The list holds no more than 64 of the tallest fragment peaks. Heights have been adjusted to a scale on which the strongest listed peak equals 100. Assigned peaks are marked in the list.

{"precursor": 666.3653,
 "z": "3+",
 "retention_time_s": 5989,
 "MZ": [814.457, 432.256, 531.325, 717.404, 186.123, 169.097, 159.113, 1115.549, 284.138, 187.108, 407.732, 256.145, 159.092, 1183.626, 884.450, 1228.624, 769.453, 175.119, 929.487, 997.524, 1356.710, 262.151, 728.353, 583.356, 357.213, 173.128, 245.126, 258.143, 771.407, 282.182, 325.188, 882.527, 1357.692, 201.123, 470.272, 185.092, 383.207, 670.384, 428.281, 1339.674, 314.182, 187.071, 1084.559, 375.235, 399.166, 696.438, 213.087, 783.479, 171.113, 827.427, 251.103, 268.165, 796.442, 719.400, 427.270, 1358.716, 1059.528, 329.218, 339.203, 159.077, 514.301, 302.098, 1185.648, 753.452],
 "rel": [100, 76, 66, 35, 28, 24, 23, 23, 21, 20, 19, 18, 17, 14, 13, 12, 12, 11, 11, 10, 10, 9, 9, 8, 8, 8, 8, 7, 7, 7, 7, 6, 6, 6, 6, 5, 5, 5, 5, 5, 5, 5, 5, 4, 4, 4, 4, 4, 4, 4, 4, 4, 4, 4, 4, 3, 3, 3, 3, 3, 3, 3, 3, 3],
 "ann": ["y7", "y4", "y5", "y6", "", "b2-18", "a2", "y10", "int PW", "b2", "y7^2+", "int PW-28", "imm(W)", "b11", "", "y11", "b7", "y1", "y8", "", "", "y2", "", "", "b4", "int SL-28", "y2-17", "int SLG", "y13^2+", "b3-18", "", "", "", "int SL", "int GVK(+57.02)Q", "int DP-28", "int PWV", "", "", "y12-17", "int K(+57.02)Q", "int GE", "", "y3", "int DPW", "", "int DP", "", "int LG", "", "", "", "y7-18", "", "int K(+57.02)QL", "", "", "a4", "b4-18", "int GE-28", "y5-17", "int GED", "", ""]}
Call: VSLGVK(+57.02)QLGEDPWVGISR
Confidence in the match: medium, 75%

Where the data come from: The sample was taken from Cupriavidus metallidurans CH34. Recorded for this sample: medium: Tris-buffered mineral salt medium with sodium gluconate. Proteins were proteolysed with trypsin. These are HCD spectra acquired on Orbitrap Exploris 480.